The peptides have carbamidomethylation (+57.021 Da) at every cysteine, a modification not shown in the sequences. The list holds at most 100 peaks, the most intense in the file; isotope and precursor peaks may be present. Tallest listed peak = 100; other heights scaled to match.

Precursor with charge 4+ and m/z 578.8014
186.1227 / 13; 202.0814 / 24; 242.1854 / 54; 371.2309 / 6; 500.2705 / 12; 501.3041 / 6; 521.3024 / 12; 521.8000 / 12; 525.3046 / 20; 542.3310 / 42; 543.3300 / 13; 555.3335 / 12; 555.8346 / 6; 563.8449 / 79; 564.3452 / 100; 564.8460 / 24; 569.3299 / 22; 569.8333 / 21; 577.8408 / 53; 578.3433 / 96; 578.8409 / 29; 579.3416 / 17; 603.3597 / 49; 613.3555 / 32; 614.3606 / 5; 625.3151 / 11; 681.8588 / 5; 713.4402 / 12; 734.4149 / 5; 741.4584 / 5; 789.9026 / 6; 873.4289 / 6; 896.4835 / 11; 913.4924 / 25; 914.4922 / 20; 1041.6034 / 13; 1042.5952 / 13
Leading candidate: RVLYAMSELGNDWNKPYKK
Estimated confidence: tentative, 60%
Could also be: another sequence or form (tentative, 40%)
Annotated peaks:
mz,ion
625.3151,y10^2
681.8588,y11^2
789.9026,y13^2
603.3597,b5
734.4149,b6

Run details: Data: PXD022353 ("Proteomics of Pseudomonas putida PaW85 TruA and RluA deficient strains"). organism=Pseudomonas putida KT2440. Sample details: strain: PaW85 (KT2440 isogenic); material: whole cells; genotype: truA deletion; medium: M9 glucose + casamino acids; time: mid-log phase. The sample was digested using trypsin. MS used: LTQ Orbitrap XL.